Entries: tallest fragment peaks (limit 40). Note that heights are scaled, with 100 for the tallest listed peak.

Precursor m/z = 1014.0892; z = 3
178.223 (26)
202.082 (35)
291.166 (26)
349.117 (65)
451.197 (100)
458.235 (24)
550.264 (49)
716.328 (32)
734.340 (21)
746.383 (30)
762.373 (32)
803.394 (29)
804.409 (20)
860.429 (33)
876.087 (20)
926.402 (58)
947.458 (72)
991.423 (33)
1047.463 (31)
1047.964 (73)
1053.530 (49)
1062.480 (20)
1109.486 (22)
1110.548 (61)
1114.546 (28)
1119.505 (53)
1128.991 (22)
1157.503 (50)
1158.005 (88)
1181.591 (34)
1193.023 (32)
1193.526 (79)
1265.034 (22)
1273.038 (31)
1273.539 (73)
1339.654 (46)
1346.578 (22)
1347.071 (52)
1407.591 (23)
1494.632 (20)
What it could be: {"SNM(+15.99)FC(+57.02)AGYLEGGKDSC(+57.02)QGDSGGPVVC(+57.02)SGK": "99%"}
Calculated mass: 3039.2467 Da; Error: -0.3 ppm; Intensity explained: 70%; Backbone bonds with an ion: 18 of 28; Protein's organism: Bos taurus; Measured neutral mass: 3039.246 Da; Specificity: one end was not made by the enzyme
Interpreted peaks: 202.082 = b2, 291.166 = y3, 349.117 = b3, 451.197 = y4, 550.264 = y5, 746.383 = y7, 860.429 = y9, 926.402 = y19^2, 947.458 = y10, 1047.463 = y21^2, 1047.964 = y21^2 isotope, 1062.480 = y11, 1119.505 = y12, 1128.991 = y22^2, 1157.503 = y23^2, 1158.005 = y23^2 isotope, 1193.023 = y24^2, 1193.526 = y24^2 isotope, 1273.038 = y25^2, 1273.539 = y25^2 isotope, 1346.578 = y26^2, 1347.071 = y26^2 isotope, 1407.591 = y14, 1494.632 = y15

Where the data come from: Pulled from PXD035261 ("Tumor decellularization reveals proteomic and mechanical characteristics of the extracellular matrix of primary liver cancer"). Source organism: Homo sapiens. Enzymatic digestion was performed using trypsin. Fragment spectra were generated by HCD and measured on Orbitrap Fusion Lumos.